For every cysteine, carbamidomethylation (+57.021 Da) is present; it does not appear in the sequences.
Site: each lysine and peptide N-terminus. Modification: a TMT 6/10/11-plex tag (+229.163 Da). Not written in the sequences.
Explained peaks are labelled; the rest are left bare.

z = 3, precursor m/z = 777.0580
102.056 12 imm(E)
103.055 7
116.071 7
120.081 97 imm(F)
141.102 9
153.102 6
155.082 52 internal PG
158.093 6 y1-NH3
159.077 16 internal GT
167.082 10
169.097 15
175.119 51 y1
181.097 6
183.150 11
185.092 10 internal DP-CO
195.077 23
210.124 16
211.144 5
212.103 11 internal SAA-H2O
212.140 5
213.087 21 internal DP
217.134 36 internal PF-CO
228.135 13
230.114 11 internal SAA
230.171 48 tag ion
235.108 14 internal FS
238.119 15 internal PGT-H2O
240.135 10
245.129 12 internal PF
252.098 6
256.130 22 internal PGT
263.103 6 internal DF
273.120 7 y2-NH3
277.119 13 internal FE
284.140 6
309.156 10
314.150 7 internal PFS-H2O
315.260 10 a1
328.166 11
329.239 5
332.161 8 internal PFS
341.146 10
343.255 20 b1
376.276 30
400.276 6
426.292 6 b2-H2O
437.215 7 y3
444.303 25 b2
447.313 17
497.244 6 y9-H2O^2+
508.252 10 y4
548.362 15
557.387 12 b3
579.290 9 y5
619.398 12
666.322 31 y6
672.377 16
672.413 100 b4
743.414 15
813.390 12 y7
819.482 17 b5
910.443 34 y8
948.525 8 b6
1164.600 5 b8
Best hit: LTLDFETDPGTPFSAAFDR [0.99]
Mods: only the fixed ones
Formula: C103[13C]4H158N23[15N]O34
Theoretical neutral mass: 2328.1477 Da
Error: +1.9 ppm
Intensity explained: 72%
Backbone bonds with an ion: 14 of 18
Precursor neutral mass: 2328.152 Da
Order not shown by the fragments: T7-D8, P9-T11, F17-D18

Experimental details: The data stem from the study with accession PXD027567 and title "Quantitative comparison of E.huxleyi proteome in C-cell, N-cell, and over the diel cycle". Sample species: Emiliania huxleyi. Digestion was done with trypsin. Note that the data were acquired on Q Exactive HF with HCD fragmentation.